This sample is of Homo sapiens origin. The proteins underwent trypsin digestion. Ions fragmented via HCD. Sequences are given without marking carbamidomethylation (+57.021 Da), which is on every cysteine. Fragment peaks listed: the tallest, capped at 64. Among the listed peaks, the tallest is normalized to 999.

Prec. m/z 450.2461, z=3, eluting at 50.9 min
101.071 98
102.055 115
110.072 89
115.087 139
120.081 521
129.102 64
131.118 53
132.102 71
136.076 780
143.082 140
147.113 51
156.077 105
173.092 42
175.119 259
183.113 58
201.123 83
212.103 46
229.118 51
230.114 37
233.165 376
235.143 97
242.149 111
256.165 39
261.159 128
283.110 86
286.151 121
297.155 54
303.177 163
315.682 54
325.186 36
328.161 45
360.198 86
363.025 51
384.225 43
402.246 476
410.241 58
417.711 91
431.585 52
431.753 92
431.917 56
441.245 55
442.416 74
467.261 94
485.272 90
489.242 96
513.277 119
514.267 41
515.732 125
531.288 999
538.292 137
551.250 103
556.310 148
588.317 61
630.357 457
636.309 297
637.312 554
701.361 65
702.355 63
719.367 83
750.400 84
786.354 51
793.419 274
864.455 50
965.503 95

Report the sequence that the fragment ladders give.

Charge 3+ and m/z 450.2461 put the neutral mass of the precursor at 1347.716 Da.

y-ion ladder, read starting at the C-terminus, from H2O plus a proton (19.018):
y1 175.119: +156.101 = R
y2 303.177: +128.058 = Q
y3 402.246: +99.069 = V
y4 531.288: +129.042 = E
y5 630.357: +99.069 = V
y6 793.419: +163.062 = Y
y7 864.455: +71.036 = A
y8 965.503: +101.048 = T
From the end of the y ladder to the whole peptide (MH+): 383.22 = a gap (residues unknown)

b ladder (N-terminus first), start = proton (1.007):
b2 143.082: +142.075 = maybe A + A
b3 256.165: +113.083 = L/I
b4 384.225: +128.060 = Q
b5 485.272: +101.047 = T
b6 556.310: +71.038 = A
b7 719.367: +163.057 = Y

These steps get as far as <142.075>LQTAYVEVQR, leaving the gaps open. Each L may be isoleucine.

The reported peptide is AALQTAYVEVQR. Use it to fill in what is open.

142.075: AA, 142.074 by calculation
The whole peptide comes to 1347.715 Da, against 1347.716 measured.

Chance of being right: 99%
Labelled peaks: 531.288 (y4) | 136.076 (immonium Y) | 402.246 (y3) | 630.357 (y5) | 793.419 (y6) | 175.119 (y1) | 303.177 (y2) | 556.310 (b6) | 143.082 (b2) | 115.087 (a2) | 538.292 (b6-H2O) | 286.151 (y2-NH3) | 513.277 (y4-H2O) | 102.055 (immonium E) | 242.149 (int. LQ) | 101.071 (immonium Q) | 965.503 (y8) | 467.261 (b5-H2O) | 485.272 (b5) | 719.367 (b7) | 201.123 (int. VE-CO) | 701.361 (b7-H2O) | 315.682 (y5 2+) | 229.118 (int. VE) | 864.455 (y7) | 212.103 (int. QT-H2O) | 384.225 (b4) | 173.092 (int. TA) | 514.267 (y4-NH3) | 256.165 (b3) | 230.114 (int. QT)